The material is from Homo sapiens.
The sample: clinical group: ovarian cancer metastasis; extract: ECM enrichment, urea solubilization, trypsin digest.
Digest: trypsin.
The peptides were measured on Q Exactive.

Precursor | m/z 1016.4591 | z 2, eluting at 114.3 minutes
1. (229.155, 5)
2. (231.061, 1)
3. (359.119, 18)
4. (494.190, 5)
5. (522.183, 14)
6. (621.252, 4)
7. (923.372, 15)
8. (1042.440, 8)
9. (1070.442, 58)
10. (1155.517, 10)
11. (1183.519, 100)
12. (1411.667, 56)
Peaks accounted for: y2 229.155, y12 1411.667, b2 231.061, b3 359.119, b4 522.183, b5 621.252, a4 494.190
Best candidate: DDQYVPQC(cam)DDLGHFIPL - 90%
Modified residues: carbamidomethylation on C8
Error: -0.4 ppm
Bond coverage: 5 of 16
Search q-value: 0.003
Precursor neutral mass: 2030.904 Da
Cleavage: one end was not made by the enzyme
Order not shown by the fragments: P6-I15, P16-L17